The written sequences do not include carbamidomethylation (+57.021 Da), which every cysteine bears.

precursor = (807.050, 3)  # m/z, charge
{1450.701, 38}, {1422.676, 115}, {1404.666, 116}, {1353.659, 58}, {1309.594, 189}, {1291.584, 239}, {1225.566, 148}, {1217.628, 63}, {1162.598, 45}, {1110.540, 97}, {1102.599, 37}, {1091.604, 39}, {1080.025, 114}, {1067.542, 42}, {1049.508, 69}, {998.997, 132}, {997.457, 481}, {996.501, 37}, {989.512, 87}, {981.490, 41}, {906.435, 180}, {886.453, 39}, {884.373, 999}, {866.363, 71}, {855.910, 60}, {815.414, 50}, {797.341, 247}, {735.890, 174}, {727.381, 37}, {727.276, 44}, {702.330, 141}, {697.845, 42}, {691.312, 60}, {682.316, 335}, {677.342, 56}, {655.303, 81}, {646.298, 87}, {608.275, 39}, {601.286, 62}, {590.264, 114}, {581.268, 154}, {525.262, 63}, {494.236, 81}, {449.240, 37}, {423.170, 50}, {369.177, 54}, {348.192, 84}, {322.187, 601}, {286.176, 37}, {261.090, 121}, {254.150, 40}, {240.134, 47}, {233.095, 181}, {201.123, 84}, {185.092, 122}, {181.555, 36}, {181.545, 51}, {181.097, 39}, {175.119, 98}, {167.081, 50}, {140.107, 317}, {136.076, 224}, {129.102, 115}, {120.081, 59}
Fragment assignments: 175.119 -> y1 | 322.187 -> y2 | 494.236 -> y4 | 581.268 -> y5 | 682.316 -> y6 | 797.341 -> y7 | 884.373 -> y8 | 997.457 -> y9 | 1110.540 -> y10 | 1225.566 -> y11 | 1353.659 -> y12 | 677.342 -> y12^2 | 855.910 -> y15^2 | 906.435 -> y16^2 | 1080.025 -> y18^2 | 261.090 -> b2 | 608.275 -> b4 | 1309.594 -> b10 | 655.303 -> b10^2 | 1422.676 -> b11 | 866.363 -> y8-H2O | 590.264 -> b4-H2O | 691.312 -> b5-H2O | 1291.584 -> b10-H2O | 646.298 -> b10-H2O^2 | 1404.666 -> b11-H2O | 233.095 -> a2 | 201.123 -> int(IS) | 286.176 -> int(K[+56.0262]T) | 348.192 -> int(YK[+56.0262]) | 449.240 -> int(YK[+56.0262]T) | 120.081 -> Imm-F | 136.076 -> Imm-Y
Shortlist: {"EMYK[+56.0262]TDLEKDIISDTSGDFR": 0.90}
Mods: propionylation on K4 | Elemental formula: C104H163N25O39S | Theoretical neutral mass: 2418.1261 Da | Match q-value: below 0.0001

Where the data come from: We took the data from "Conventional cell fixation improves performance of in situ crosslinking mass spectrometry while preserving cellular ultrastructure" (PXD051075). The study covers Escherichia coli and Homo sapiens. Protein digestion was performed with trypsin. Instrument: Orbitrap Eclipse (fragmentation by HCD).